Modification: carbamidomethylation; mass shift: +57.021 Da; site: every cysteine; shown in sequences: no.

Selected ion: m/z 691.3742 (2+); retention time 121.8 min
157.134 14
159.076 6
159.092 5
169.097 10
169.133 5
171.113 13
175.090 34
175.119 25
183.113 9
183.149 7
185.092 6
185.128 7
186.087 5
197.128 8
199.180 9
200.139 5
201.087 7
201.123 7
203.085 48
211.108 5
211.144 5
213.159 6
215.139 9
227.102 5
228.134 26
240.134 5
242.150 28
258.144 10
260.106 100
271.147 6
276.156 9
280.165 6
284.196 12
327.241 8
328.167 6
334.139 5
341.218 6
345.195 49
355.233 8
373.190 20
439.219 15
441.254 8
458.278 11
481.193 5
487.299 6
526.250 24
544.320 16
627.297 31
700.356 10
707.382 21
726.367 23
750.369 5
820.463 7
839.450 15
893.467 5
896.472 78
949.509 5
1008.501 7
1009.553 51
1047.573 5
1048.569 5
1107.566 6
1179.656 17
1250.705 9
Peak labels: 276.156 y2 +EK, 439.219 y3 +Y, 526.250 y4 +S, 627.297 y5 +T, 726.367 y6 +V, 839.450 y7 +L, 896.472 y8 +G, 1009.553 y9 +L, 1179.656 y11 +GL, 1250.705 y12 +A, 203.085 b2 +MA, 260.106 b3 +G, 373.190 b4 +L, 258.144 y2-18, 175.090 a2, 345.195 a4, 171.113 int(GL), 183.113 int(VT-18), 201.123 int(VT), 213.159 int(LV), 242.150 int(AGL), 284.196 int(GLL), 341.218 int(GLLG), 355.233 int(AGLL), 481.193 int(TSYE)
Candidate: MAGLLGLVTSYEK
Match confidence: 99%
Modified residues: none
Molecular formula: C62H104N14O19S
Organism: Ruegeria pomeroyi
Neutral mass: 1380.734 Da
Stretches of unproven order: E12-K13

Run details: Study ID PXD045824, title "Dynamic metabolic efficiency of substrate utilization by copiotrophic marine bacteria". Organisms in this study: Alteromonas macleodii and Ruegeria pomeroyi DSS-3. The sample: strain: DSS-3; material: cells; medium: glucose + acetate. The enzyme used for digestion was trypsin. Instrument: Orbitrap Fusion.